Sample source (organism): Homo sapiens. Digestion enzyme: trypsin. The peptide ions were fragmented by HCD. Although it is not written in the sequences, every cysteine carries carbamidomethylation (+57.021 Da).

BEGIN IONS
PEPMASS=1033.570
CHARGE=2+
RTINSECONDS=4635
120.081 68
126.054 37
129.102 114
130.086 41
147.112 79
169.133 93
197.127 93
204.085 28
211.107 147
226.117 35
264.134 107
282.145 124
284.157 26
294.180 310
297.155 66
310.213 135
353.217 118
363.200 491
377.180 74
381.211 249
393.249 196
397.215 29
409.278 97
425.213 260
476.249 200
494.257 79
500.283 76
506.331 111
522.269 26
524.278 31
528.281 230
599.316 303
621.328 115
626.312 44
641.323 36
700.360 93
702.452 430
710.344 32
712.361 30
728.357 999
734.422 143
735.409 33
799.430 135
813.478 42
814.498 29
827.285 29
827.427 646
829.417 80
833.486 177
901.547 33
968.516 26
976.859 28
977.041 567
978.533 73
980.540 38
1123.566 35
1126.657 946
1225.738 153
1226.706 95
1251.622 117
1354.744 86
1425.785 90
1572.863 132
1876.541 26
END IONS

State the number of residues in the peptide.
19 residues.

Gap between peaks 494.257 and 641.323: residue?
The observed gap, 147.066, agrees with the residue mass of phenylalanine (F), 147.068.

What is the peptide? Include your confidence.
[+42.0106]-APPSVFAEVPQAQPVLVFK
Confidence in the match: very strong

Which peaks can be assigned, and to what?
120.081 immonium F
129.102 y1-H2O
130.086 y1-NH3
147.112 y1
211.107 b2
264.134 int. PPS-H2O
282.145 int. PPS
284.157 int. PSV
294.180 y2
297.155 int. PQA
310.213 int. PVL
377.180 b4-H2O
381.211 int. PPSV
393.249 y3
409.278 int. PVLV
425.213 int. PQAQ
476.249 b5-H2O
494.257 b5
506.331 y4
528.281 int. PPSVF
599.316 int. PPSVFA
621.328 int. PQAQPV
641.323 b6
702.452 y6
712.361 b7
813.478 y7-NH3
901.547 y8
977.041 y18²⁺
1126.657 y10
1572.863 y14